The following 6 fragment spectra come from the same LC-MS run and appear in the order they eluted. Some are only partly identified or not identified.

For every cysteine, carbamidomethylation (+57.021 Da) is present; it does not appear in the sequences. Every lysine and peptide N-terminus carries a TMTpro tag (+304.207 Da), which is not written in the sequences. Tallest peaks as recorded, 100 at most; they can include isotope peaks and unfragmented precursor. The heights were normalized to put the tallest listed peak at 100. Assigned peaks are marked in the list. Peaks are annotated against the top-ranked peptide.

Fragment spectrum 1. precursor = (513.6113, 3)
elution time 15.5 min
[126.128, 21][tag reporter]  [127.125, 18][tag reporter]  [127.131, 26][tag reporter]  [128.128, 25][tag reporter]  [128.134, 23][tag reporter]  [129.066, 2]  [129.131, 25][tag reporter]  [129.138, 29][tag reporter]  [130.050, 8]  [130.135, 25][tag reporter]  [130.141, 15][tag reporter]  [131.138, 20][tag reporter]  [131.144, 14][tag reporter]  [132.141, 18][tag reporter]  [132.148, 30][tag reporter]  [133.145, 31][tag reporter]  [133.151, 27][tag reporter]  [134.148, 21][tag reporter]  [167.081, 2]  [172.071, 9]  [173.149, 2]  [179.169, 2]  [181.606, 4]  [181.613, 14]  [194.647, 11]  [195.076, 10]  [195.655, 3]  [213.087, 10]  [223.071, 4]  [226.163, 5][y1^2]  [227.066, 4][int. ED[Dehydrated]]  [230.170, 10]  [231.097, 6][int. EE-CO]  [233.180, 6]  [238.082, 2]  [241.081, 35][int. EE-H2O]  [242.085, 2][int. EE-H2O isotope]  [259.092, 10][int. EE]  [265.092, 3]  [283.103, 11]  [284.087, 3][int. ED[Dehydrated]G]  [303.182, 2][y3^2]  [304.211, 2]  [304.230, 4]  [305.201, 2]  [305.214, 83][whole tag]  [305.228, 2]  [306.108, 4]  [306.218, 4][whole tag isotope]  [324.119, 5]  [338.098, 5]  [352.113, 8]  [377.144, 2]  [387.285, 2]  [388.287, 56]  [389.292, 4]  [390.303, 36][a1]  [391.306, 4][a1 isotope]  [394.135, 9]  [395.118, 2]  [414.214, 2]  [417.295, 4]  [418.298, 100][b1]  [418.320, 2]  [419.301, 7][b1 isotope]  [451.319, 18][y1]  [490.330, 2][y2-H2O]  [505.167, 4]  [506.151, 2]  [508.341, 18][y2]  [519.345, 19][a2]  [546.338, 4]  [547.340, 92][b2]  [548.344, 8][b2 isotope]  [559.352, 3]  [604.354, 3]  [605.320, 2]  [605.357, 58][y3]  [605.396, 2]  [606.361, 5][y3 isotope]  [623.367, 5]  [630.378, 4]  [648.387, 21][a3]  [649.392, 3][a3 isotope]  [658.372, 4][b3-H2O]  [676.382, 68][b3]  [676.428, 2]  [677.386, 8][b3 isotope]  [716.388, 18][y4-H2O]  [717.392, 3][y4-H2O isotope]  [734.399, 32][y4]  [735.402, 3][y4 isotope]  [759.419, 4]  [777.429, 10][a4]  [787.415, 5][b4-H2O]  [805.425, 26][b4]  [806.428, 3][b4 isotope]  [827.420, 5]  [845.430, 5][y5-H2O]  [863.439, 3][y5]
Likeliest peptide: LEEEED[Dehydrated]GK
Probability correct: 0.80
Runners-up: LEEEE[Dehydrated]DGK (prob. 0.10)
Localization is not certain.
Measured neutral mass: 1537.812 Da

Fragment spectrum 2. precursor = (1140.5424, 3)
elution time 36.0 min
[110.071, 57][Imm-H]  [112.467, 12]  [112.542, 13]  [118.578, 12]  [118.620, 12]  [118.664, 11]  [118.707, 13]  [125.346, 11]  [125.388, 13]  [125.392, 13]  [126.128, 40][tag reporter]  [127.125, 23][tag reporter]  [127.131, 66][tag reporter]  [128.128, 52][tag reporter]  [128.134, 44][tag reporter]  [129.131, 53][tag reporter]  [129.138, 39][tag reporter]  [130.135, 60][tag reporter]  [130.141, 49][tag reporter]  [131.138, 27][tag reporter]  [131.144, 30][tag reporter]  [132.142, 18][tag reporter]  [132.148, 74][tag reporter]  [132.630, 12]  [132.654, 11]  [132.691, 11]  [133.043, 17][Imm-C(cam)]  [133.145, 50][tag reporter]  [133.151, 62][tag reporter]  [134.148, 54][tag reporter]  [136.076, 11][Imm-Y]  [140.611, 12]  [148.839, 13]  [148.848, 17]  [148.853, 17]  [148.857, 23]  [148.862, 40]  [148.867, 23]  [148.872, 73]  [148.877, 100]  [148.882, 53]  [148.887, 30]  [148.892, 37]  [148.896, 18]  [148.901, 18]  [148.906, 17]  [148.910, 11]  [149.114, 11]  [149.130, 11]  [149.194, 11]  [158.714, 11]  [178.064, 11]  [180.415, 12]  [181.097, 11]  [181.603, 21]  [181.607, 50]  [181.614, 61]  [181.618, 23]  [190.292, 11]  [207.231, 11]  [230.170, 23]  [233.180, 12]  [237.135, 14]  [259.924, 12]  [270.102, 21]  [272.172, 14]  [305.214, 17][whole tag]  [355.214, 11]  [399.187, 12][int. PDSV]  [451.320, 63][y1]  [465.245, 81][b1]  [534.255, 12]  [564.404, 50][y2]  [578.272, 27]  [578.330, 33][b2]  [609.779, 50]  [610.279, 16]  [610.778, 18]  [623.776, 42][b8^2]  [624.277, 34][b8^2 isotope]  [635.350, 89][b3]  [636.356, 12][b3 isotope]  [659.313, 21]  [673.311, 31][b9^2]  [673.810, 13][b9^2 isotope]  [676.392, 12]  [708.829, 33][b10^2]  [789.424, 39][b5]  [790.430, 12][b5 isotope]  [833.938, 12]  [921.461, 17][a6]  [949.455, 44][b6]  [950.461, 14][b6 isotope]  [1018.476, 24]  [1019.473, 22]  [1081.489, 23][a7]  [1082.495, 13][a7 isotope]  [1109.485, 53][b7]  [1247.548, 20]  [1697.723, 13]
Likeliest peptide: CIGPGCCHVAQPDSVYCSNDCILK picked at isotope +1
Probability correct: 0.90
Cleavages seen: 11 of 23
Measured neutral mass: 3418.605 Da (M+1 peak)
Residues the ladder does not order: P4-G5, Q11-I22

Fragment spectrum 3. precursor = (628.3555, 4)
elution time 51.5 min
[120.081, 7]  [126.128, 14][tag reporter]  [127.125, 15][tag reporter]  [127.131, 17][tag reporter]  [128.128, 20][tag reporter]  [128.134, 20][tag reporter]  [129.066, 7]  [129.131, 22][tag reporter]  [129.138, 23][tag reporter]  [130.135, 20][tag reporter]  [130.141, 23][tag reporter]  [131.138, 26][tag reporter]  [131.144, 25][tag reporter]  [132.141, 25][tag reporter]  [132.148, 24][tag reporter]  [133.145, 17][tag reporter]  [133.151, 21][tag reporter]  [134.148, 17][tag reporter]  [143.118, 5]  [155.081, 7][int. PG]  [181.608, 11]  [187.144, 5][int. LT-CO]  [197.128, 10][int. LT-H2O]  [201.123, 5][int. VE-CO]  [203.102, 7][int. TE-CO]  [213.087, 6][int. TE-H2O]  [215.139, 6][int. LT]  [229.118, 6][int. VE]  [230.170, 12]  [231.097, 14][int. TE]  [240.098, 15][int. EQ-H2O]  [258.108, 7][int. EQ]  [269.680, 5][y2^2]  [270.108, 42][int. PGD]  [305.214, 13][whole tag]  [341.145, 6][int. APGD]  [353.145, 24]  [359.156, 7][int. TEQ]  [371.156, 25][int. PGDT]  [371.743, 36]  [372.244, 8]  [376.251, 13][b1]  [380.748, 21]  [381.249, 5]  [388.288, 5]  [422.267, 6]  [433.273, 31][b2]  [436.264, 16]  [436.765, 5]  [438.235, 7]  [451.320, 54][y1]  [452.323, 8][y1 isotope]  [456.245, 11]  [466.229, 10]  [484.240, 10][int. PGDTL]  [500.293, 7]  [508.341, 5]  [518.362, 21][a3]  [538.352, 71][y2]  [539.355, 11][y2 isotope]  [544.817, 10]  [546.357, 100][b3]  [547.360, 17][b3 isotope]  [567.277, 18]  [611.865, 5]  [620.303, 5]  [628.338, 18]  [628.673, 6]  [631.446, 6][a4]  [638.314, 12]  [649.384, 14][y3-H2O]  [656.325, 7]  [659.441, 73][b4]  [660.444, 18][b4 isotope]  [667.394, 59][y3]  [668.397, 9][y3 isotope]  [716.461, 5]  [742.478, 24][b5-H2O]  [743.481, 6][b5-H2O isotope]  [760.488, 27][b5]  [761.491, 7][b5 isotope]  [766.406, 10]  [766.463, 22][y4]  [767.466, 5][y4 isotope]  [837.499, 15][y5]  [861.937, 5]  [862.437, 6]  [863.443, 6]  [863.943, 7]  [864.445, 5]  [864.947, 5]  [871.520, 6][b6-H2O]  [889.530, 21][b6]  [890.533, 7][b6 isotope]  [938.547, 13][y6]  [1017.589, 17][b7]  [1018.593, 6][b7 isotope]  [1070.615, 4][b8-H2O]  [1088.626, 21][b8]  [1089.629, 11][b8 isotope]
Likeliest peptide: AGLLTEQAPGDTLTAVESK picked at isotope +1
Probability correct: 0.99
Cleavages seen: 14 of 18
Measured neutral mass: 2509.393 Da (M+1 peak)
Residues the ladder does not order: P9-L13

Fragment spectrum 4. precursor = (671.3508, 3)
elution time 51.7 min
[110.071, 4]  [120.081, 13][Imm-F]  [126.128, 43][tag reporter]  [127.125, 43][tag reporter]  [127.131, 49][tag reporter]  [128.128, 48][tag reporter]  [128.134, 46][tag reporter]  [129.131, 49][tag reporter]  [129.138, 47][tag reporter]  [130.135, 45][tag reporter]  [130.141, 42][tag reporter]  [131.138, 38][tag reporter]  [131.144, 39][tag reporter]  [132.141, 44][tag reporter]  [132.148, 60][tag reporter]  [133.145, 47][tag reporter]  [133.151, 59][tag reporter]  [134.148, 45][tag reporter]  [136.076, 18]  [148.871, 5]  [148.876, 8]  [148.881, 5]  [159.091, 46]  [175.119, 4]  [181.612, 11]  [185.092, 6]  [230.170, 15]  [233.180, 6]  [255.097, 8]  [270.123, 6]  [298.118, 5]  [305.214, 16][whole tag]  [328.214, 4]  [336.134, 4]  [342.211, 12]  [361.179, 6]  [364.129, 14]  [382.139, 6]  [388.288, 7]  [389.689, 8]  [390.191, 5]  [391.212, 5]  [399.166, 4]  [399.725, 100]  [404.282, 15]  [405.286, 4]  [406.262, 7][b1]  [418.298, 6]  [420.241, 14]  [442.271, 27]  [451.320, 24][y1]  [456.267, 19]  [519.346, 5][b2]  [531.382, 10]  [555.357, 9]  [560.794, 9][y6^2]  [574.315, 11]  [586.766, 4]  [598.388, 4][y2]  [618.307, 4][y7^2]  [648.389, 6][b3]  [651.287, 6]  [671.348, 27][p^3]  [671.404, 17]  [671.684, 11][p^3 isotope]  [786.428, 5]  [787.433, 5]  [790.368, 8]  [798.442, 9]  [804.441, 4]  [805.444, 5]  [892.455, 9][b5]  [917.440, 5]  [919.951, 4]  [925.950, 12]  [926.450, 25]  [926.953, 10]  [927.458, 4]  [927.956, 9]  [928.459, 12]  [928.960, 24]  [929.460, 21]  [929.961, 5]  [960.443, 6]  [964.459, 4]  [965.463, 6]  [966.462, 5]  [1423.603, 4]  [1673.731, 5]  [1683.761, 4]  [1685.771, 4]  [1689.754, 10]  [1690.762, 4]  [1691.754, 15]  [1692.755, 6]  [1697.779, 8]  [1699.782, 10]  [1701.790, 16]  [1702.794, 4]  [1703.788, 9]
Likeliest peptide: TLEEDEEELFK + a sodium ion in place of a proton (+21.982 Da) (site open)
Probability correct: 0.40
Measured neutral mass: 2011.031 Da

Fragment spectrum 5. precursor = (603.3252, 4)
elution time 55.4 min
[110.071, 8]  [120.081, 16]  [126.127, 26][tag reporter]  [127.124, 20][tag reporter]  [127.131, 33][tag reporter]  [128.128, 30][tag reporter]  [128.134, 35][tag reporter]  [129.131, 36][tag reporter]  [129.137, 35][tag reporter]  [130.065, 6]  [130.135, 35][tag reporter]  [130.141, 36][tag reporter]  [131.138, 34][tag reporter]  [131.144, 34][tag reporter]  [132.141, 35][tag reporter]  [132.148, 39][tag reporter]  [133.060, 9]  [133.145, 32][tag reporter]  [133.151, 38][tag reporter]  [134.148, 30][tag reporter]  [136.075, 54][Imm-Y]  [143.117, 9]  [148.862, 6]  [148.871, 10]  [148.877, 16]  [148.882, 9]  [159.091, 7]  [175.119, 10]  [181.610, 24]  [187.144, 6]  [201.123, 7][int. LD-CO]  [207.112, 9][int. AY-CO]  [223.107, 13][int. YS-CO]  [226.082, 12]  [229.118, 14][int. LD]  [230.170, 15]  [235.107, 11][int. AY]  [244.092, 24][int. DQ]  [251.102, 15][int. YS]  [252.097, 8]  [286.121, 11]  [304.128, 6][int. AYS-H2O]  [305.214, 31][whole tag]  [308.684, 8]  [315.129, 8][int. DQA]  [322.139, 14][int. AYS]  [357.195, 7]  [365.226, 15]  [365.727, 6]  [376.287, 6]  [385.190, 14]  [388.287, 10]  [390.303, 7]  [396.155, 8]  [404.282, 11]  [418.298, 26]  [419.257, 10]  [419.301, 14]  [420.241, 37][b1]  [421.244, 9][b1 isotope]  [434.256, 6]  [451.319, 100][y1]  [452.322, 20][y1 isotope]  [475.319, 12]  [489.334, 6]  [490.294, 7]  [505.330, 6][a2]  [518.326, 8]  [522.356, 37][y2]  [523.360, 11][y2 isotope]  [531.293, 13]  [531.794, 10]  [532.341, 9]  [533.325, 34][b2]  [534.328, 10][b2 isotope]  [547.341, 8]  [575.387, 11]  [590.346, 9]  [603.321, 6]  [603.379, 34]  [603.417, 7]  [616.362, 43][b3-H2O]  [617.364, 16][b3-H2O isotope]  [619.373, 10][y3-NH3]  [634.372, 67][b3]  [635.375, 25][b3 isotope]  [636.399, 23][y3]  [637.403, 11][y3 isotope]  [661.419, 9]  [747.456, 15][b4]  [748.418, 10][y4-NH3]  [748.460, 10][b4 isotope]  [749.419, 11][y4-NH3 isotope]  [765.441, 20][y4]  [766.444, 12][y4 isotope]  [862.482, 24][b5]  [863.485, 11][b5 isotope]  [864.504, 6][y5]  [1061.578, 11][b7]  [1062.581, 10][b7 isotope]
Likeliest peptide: DLTLDQAYSYAVENAK picked at isotope +1
Probability correct: 0.99
Cleavages seen: 11 of 15
Measured neutral mass: 2409.272 Da (M+1 peak)
Residues the ladder does not order: Q6-A7, Y8-A11

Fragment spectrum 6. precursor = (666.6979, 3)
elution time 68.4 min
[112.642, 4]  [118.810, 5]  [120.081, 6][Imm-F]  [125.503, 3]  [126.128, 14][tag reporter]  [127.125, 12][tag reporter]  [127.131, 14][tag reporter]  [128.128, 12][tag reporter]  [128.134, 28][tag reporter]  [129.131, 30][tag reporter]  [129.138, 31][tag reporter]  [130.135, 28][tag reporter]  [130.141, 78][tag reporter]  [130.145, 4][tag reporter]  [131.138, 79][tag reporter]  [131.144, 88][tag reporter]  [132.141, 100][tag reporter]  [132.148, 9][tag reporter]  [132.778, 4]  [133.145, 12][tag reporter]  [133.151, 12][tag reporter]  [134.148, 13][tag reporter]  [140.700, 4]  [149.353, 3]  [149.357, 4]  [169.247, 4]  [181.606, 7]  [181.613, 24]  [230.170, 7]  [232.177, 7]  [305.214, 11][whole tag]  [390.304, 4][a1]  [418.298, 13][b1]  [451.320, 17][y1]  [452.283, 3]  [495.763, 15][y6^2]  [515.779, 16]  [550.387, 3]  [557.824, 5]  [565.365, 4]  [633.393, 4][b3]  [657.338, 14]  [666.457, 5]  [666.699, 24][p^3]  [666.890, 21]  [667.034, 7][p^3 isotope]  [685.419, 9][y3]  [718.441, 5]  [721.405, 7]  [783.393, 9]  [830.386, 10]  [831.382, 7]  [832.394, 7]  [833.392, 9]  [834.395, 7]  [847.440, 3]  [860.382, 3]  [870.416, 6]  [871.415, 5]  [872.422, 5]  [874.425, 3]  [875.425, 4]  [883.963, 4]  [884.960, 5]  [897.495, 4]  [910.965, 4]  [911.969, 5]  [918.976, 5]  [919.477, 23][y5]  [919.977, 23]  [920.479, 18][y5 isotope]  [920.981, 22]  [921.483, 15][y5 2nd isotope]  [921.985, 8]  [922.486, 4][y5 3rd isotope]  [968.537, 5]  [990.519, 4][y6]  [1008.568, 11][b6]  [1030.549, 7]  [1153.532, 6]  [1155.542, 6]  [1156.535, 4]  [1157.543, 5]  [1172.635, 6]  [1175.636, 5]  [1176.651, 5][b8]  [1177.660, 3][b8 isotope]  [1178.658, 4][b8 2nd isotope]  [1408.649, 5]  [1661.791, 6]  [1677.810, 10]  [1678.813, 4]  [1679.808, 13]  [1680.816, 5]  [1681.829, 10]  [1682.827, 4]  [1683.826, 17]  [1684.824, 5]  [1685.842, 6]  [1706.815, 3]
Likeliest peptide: LQSLFDAPDFSK and a sodium ion in place of a proton (+21.982 Da), position not fixed by the fragments
Probability correct: 0.90
Measured neutral mass: 1997.072 Da

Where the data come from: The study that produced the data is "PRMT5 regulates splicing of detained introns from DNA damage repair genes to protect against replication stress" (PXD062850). The sample material stems from Homo sapiens. The study asks why Merkel cell carcinoma cells are sensitive to PRMT5 inhibition. Cells were treated with a PRMT5 inhibitor for 4, 8 or 12 days and profiled by multiplexed TMT proteomics, alongside CRISPR screening and transcriptome analysis of detained intron splicing. Sample conditions: material: Merkel cell carcinoma cells. Proteins were digested with trypsin. The fragmentation method was HCD, and the measurements were made on Orbitrap Eclipse.